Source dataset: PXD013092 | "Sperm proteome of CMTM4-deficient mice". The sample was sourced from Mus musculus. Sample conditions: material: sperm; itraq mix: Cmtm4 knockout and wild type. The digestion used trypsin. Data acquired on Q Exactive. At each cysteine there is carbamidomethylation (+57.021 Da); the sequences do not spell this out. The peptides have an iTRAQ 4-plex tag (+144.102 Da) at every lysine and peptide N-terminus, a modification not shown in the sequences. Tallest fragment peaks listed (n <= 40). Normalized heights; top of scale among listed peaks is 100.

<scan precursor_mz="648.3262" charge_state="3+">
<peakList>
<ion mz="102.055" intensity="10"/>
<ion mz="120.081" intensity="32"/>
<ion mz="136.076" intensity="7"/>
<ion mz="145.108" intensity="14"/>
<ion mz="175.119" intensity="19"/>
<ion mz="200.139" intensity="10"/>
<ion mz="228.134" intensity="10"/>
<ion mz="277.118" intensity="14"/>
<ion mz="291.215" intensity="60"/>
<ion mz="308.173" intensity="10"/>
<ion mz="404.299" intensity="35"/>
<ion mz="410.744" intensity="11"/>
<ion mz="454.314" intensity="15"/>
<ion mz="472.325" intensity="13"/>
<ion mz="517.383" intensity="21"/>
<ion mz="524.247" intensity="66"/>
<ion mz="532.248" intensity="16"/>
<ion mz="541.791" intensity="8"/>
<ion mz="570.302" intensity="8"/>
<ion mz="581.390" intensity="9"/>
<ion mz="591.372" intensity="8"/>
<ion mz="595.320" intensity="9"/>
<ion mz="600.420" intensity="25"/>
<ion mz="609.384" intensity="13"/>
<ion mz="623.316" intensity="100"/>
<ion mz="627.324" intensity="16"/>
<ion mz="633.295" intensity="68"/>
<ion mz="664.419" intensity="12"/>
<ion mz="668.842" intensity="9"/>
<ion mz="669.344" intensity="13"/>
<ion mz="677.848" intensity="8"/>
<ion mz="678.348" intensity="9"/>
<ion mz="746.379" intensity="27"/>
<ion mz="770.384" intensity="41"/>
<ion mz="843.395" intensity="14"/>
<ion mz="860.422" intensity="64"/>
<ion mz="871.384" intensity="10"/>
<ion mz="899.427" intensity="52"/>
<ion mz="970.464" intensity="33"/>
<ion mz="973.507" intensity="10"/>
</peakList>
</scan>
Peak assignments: [(175.12, "y1"), (532.25, "y4"), (633.30, "y5"), (746.38, "y6"), (860.42, "y7"), (973.51, "y8"), (308.17, "b1"), (524.25, "b3"), (623.32, "b4"), (770.38, "b5"), (899.43, "b6"), (970.46, "b7"), (843.40, "y7-NH3"), (595.32, "a4"), (200.14, "int(IN-CO)"), (228.13, "int(IN)"), (277.12, "int(FE)"), (102.06, "immonium E"), (120.08, "immonium F"), (136.08, "immonium Y"), (145.11, "tag ion")]
Putative peptide: YSEVFEAINITNNER 0.99
Chemical formula: C82[13C]3H131N22[15N]O29 | Theoretical neutral mass: 1941.9554 Da | Precursor mass error: +0.7 ppm | Share of listed intensity explained: 67% | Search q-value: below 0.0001 | Order taken from the database: S2-E3, N12-E14